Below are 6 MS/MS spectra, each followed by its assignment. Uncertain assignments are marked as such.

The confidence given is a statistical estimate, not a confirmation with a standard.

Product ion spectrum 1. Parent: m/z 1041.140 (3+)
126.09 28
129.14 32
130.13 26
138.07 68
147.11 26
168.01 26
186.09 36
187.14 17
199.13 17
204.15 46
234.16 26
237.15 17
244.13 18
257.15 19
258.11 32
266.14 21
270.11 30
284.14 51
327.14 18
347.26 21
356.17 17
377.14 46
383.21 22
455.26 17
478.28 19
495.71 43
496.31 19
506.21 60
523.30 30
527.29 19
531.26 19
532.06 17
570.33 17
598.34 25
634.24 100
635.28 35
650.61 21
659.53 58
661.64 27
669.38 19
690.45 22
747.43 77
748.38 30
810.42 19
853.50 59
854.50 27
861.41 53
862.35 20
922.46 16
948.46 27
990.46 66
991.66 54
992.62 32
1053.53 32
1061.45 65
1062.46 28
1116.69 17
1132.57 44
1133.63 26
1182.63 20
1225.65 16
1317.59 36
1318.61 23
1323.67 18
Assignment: [-17.0265]-QQHEQLNEAAQGILTGPGDMS[+79.9663]PSASQVHK
Estimated confidence: 95%
Close rivals: -
Modifications: cyclisation to pyroglutamate on the N-terminus and phosphorylation on S21
Elemental formula: C127H202N39O49PS
Protein match: Microtubule-actin cross-linking factor 1, isoforms 1/2/3/4 (Macf1, Q9QXZ0)
Organism: Mus musculus
Order not fixed by the main ion series: Q1-H3, Q11-G12, I13-P17, G18-S21, P22-S23, S25-Q26
Labelled peaks:
  147.11 y(1)
  284.14 y(2)
  383.21 y(3)
  598.34 y(5)
  669.38 y(6)
  853.50 y(8)
  1323.67 y(12)
  377.14 b(3)
  506.21 b(4)
  634.24 b(5)
  747.43 b(6)
  861.41 b(7)
  990.46 b(8)
  495.71 b(8)++
  1061.45 b(9)
  531.26 b(9)++
  1132.57 b(10)
  1317.59 b(12)
  659.53 b(12)++
  129.14 y(1)-H2O
  266.14 y(2)-H2O
  922.46 y(9)-H3PO4
  1053.53 y(10)-H3PO4
  1225.65 y(12)-H3PO4
  690.45 y(14)-H3PO4++
  527.29 y(10)-H3PO4++ or y(15)+++
  635.28 b(5) isotope
  748.38 b(6) isotope
  854.50 y(8) isotope
  862.35 b(7) isotope
  1062.46 b(9) isotope
  1133.63 b(10) isotope
  1318.61 b(12) isotope

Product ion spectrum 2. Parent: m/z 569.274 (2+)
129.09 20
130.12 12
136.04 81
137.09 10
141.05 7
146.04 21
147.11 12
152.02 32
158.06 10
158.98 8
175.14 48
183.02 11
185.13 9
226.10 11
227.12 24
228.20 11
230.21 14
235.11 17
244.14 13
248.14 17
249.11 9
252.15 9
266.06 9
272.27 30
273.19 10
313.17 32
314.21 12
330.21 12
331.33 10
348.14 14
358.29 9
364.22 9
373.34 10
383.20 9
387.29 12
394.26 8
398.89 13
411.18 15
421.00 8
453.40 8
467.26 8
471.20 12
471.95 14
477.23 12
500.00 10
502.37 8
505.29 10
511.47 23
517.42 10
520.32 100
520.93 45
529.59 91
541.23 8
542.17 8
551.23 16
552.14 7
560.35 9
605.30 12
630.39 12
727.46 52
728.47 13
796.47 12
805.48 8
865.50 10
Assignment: SRS[+79.9663]PLLNDR
Estimated confidence: 90%
Close rivals: -
Modifications: phosphorylation on S3
Elemental formula: C43H77N16O18P
Order not fixed by the main ion series: S1-R2, L6-D8
Labelled peaks:
  175.14 y(1)
  517.42 y(4)
  630.39 y(5)
  727.46 y(6)
  364.22 y(6)++
  244.14 b(2)
  411.18 b(3)
  796.47 y(7)-H3PO4
  226.10 b(2)-H2O
  227.12 b(2)-NH3
  313.17 b(3)-H3PO4
  394.26 b(3)-NH3
  865.50 b(8)-H3PO4
  383.20 a(3)
  520.32 precursor-H3PO4++
  560.35 precursor-H2O++
  728.47 y(6) isotope

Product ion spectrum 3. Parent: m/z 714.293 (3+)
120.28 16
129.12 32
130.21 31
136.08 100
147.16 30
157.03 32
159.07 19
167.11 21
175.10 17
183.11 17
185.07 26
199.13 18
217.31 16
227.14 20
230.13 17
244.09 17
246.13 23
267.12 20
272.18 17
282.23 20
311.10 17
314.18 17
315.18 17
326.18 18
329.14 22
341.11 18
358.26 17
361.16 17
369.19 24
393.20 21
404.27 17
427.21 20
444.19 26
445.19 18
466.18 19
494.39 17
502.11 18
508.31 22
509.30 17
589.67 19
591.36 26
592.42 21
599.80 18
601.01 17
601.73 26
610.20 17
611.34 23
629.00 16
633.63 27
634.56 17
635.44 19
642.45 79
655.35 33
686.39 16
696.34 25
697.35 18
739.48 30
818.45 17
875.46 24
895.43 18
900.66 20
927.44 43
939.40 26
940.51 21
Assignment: no reliable match

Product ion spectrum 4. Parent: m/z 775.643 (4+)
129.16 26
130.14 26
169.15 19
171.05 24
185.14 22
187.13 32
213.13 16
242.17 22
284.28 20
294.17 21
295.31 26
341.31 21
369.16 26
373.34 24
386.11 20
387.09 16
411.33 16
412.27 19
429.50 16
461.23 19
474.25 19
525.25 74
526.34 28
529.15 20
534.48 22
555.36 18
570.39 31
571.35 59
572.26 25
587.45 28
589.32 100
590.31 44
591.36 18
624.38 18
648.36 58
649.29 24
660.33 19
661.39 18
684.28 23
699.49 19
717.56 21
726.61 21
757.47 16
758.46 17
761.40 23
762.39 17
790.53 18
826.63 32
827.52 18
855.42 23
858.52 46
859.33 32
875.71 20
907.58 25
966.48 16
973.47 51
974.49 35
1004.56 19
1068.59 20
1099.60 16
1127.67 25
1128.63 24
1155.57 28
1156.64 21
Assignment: no confident match

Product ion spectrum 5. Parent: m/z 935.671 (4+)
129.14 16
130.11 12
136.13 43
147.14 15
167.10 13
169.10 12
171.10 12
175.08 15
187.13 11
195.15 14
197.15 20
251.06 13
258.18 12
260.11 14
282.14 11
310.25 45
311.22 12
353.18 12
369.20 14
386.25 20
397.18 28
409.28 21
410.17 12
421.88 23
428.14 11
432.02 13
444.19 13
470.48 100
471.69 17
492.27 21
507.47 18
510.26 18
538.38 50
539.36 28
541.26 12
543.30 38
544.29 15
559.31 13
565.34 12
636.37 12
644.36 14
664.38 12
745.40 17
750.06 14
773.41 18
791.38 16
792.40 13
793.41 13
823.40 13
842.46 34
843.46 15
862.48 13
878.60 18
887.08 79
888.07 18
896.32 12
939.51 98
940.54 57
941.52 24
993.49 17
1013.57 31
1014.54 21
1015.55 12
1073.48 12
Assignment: none found

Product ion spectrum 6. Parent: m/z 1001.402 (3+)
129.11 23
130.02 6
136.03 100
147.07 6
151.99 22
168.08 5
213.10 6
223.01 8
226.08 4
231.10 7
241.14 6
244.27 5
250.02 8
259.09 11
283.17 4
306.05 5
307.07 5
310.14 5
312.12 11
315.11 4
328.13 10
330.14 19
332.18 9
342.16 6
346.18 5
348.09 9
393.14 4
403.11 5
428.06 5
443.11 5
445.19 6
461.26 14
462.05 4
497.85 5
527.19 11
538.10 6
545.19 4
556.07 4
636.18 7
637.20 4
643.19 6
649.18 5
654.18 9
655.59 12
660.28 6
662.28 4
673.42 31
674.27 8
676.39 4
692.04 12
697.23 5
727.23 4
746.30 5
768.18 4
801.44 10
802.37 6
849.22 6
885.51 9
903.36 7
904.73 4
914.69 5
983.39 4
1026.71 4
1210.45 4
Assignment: none found

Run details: Taxonomy: Mus musculus. Recorded on Orbitrap Fusion Lumos. MS2 resolution: low (0.5 m/z tolerance).